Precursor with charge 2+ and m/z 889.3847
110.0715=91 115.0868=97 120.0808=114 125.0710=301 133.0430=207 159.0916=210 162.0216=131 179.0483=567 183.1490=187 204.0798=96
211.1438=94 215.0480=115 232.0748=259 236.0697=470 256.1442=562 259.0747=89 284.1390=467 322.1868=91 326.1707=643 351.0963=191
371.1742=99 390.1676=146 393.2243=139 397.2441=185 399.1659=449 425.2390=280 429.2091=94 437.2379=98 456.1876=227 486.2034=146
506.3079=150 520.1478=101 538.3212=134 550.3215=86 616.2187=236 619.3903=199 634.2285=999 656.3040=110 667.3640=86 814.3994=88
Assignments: 179.0483: y1; 236.0697: y2; 351.0963: y3; 634.2285: y5; 232.0748: b2; 656.3040: b6; 616.2187: y5-H2O; 204.0798: a2; 326.1707: int PLD; 371.1742: int C(cam)PL; 390.1676: int LEM(ox); 399.1659: int PWD; 425.2390: int PLDV; 456.1876: int PWDG; 486.2034: int C(cam)PLD; 538.3212: int PLDVL; 667.3640: int PLDVLE; 133.0430: imm C(cam); 159.0916: imm W
Potential peptides:
#1 AC(cam)PLDVLEM(ox)VPWDGC(cam)	90%
Modified residues: carbamidomethylation on C2, oxidation on M9 and carbamidomethylation on C15 | Molecular formula: C76H116N18O25S3 | Monoisotopic mass: 1776.7521 Da | Precursor mass error: +1.5 ppm | Explained intensity: 62% | Cleavages seen: 6 of 14 | Organism: Synechococcus elongatus | Measured neutral mass: 1776.755 Da

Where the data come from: This sample is of Synechococcus elongatus PCC 7942 = FACHB-805 origin. Conditions of this sample: strain: PCC 7942; material: isolated thylakoid membranes; genotype: wild type; medium: BG11; treatment: growth light (40 µmol photons m-2 s-1); time: 14 days. Peptides were produced with trypsin as the protease. The mass spectrometer was Q Exactive.